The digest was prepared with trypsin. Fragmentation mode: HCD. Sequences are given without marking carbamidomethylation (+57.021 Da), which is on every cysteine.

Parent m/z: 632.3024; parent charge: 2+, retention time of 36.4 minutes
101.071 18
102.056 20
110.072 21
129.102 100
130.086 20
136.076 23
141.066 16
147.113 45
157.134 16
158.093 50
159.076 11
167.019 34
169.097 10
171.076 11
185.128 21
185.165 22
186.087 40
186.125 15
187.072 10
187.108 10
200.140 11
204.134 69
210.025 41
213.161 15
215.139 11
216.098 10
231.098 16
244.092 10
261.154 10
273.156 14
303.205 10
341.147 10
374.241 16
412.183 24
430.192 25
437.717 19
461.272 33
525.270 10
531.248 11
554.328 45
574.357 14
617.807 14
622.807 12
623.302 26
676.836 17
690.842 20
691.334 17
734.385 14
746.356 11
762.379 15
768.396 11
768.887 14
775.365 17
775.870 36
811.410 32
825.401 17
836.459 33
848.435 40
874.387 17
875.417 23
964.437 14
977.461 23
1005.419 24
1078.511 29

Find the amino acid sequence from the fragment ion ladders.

Converting the precursor at m/z 632.3024 (2+) to neutral mass gives 1262.590 Da.

y series (read from the C-terminus; start 19.018, water plus a proton):
y1 147.113: +128.095 = K
y2 204.134: +57.021 = G
y3 303.205: +99.071 = V
y4 374.241: +71.036 = A
y5 461.272: +87.031 = S
y6 574.357: +113.085 = L/I
y7 734.385: +160.028 = C(+57.02)
y8 848.435: +114.050 = N
y9 977.461: +129.026 = E
y10 1078.511: +101.050 = T
Last y ion to MH+: 185.09 = a gap that may be A + N, or G + Q (this step gives no order)

From these steps alone: (185.09 Da)TENCLSAVGK. Each L may be isoleucine.

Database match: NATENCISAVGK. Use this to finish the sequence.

The gap of 185.09 is NA, calculated 185.080.
Calculated mass 1262.593 Da; observed 1262.590 Da.

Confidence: 99%
Peak identities:
129.102: y1-H2O
204.134: y2
158.093: a2
147.113: y1
848.435: y8
186.087: b2
461.272: y5
1078.511: y10
623.302: precursor-H2O(2+)
977.461: y9
130.086: y1-NH3
102.056: immonium E
374.241: y4
186.125: y2-H2O
574.357: y6
734.385: y7
531.248: y10-NH3(2+)
187.108: y2-NH3
303.205: y3